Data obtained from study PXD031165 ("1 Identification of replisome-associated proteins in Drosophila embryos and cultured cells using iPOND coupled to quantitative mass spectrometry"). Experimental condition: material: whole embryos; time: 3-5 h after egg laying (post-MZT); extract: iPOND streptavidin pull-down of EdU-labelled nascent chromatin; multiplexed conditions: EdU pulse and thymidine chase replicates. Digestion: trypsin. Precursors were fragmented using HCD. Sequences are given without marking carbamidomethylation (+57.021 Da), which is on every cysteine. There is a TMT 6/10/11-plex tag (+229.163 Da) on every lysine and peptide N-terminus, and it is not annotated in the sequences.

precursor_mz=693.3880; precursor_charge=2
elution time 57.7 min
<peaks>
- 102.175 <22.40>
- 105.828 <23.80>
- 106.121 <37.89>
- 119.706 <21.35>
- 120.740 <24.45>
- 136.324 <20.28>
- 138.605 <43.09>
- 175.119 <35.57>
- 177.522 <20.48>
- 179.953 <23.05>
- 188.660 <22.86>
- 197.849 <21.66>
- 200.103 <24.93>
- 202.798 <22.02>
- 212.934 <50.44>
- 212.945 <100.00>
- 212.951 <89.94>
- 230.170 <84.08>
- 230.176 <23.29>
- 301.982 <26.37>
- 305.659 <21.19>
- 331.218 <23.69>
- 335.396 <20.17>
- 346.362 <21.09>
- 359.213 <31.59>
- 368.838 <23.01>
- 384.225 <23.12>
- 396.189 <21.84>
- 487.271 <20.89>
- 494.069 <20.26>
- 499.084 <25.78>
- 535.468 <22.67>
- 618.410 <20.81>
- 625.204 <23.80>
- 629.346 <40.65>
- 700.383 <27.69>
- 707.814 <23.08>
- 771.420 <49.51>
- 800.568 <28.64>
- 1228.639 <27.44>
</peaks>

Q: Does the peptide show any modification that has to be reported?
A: No, none.

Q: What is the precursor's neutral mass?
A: From (m/z − 1.00728) × 2 we get 1384.761 Da.

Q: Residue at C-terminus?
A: Arginine [R].

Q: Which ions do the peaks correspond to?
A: {"175.119": "y1", "359.213": "b1", "487.271": "b2", "629.346": "b4", "700.383": "b5", "771.420": "b6", "331.218": "a1", "230.170": "whole tag"}

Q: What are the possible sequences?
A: EQAAAAAVAAQR - 0.99

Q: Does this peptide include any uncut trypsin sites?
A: Missed cleavages: none.

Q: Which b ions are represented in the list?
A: b1, b2, b4, b5 and b6.

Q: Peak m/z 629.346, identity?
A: The ion b4 gives the peak at m/z 629.346; it corresponds to the first 4 residues (EQAA), charge 1+.